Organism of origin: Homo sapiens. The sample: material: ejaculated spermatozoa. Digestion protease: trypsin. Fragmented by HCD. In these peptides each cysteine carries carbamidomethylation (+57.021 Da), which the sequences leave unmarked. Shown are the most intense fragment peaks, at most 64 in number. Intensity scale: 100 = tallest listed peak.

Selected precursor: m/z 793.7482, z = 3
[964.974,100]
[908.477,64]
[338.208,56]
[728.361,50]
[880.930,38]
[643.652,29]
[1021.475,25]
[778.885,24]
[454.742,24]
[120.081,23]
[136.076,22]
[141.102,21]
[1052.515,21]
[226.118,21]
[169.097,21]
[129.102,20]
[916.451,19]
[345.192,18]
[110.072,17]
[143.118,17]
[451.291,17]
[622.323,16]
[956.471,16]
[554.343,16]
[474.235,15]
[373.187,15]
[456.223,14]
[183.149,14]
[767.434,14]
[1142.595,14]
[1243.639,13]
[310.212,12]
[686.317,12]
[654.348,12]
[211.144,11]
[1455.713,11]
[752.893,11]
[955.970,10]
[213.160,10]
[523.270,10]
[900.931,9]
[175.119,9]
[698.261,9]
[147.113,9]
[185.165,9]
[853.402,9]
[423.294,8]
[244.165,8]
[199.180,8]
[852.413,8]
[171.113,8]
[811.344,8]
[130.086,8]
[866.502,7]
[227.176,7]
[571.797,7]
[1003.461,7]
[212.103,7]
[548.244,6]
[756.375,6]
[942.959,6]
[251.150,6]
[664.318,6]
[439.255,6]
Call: [Gln->pyro-Glu]-QILLPAGFTPDTPHPPCPPGRK (99%)
PTMs: cyclisation to pyroglutamate on the N-terminus
Molecular formula: C109H167N29O29S
Calculated mass: 2378.2205 Da
Explained intensity: 70%
Protein match: Ciliary microtubule inner protein 2A (CIMIP2A, Q6J272)
Residues: 123-144
Observed mass: 2378.223 Da
Fragment assignments:
[964.974,100] y18++
[908.477,64] y8+
[338.208,56] b3+
[728.361,50] y13++
[880.930,38] y16++
[643.652,29] ?
[1021.475,25] ?
[778.885,24] y14++
[454.742,24] y8++
[120.081,23] imm F
[136.076,22] ?
[141.102,21] int. PA-CO
[1052.515,21] ?
[226.118,21] int. PAG
[169.097,21] int. PA
[129.102,20] y1-H2O+
[916.451,19] y17++
[345.192,18] ?
[110.072,17] imm H
[143.118,17] ?
[451.291,17] b4+
[622.323,16] y11++
[956.471,16] y18-H2O++ 13C
[554.343,16] y5+
[474.235,15] int. PAGFT
[373.187,15] int. PAGF
[456.223,14] ?
[183.149,14] int. LP-CO
[767.434,14] ?
[1142.595,14] y10+
[1243.639,13] y11+
[310.212,12] a3+
[686.317,12] ?
[654.348,12] ?
[211.144,11] int. LP
[1455.713,11] y13+
[752.893,11] ?
[955.970,10] y18-H2O++
[213.160,10] ?
[523.270,10] y9++
[900.931,9] ?
[175.119,9] ?
[698.261,9] ?
[147.113,9] y1+
[185.165,9] ?
[853.402,9] ?
[423.294,8] a4+
[244.165,8] ?
[199.180,8] int. IL-CO
[852.413,8] y15++
[171.113,8] ?
[811.344,8] ?
[130.086,8] y1-NH3+
[866.502,7] ?
[227.176,7] int. IL
[571.797,7] y10++
[1003.461,7] ?
[212.103,7] ?
[548.244,6] int. PDTPH
[756.375,6] ?
[942.959,6] ?
[251.150,6] ?
[664.318,6] ?
[439.255,6] ?